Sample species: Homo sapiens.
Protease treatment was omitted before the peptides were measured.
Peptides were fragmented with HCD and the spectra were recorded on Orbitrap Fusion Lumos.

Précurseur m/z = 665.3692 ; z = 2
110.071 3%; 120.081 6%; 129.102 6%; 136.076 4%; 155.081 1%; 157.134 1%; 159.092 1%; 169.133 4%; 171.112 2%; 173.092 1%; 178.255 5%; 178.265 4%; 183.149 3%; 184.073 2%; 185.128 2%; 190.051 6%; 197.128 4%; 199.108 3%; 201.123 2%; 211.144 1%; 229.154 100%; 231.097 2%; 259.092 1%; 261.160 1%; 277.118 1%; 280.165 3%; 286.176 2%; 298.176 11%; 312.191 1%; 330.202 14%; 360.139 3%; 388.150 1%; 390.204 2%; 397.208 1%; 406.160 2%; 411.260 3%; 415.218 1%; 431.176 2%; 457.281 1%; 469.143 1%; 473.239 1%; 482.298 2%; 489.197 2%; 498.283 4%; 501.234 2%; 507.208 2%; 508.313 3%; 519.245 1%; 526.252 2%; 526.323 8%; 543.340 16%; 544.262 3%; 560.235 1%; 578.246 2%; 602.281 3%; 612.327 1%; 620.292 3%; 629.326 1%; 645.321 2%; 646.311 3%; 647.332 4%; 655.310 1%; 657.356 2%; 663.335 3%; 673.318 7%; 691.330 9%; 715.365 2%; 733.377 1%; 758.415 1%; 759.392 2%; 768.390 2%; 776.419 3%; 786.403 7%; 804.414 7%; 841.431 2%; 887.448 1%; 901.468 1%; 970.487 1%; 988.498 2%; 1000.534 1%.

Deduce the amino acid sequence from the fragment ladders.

Neutral mass 1328.724 Da (precursor m/z 665.3692, 2+).

y ions in order from the C-terminus, measured from water plus a proton (19.018):
y2 229.154: +210.136 = maybe L/I + P; order not shown
y3 330.202: +101.048 = T
y5 526.323: +196.121 = maybe P + V; order not shown
Interval from the last y ion to the full peptide (MH+): 803.41 = an unresolved gap

b ladder from the N-terminus, baseline proton = 1.007:
b2 185.128: +184.121 = maybe A + L/I; order not shown
b3 286.176: +101.048 = T
b4 415.218: +129.042 = E
b5 544.262: +129.044 = E
b6 691.330: +147.068 = F
b7 804.414: +113.084 = L/I
b8 901.468: +97.054 = P
b9 1000.534: +99.066 = V
Last b -> MH+ - H2O (whole peptide): 311.19 = an unresolved gap

Result: [gap 184.121]TEEFLPVT[gap 210.136], incomplete where a mass is shown. Each L may be isoleucine.

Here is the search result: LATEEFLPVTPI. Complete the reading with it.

Gap 184.121 -> LA (184.121)
Gap 210.136 -> PI (210.137)
The peptide's calculated mass is 1328.723 Da.

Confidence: 99%
Identified fragments: 120.081 [imm. F] | 155.081 [int(AT-H2O)] | 157.134 [a2] | 169.133 [int(PV-CO)] | 171.112 [int(TP-CO)] | 173.092 [int(AT)] | 185.128 [b2] | 197.128 [int(PV)] | 199.108 [int(TP)] | 201.123 [int(VT)] | 211.144 [y2-H2O] | 229.154 [y2] | 231.097 [int(TE)] | 259.092 [int(EE)] | 261.160 [int(FL)] | 277.118 [int(EF)] | 280.165 [int(PVT-H2O)] | 286.176 [b3] | 298.176 [int(PVT)] | 312.191 [y3-H2O] | 330.202 [y3] | 360.139 [int(TEE)] | 388.150 [int(EEF-H2O)] | 390.204 [int(EFL)] | 397.208 [b4-H2O] | 406.160 [int(EEF)] | 411.260 [y4-H2O] | 415.218 [b4] | 431.176 [int(ATEE)] | 457.281 [int(FLPV)] | 507.208 [int(TEEF)] | 508.313 [y5-H2O] | 519.245 [int(EEFL)] | 526.252 [b5-H2O] | 526.323 [y5] | 544.262 [b5] | 663.335 [a6] | 673.318 [b6-H2O] | 691.330 [b6] | 776.419 [a7] | 786.403 [b7-H2O] | 804.414 [b7] | 901.468 [b8] | 1000.534 [b9]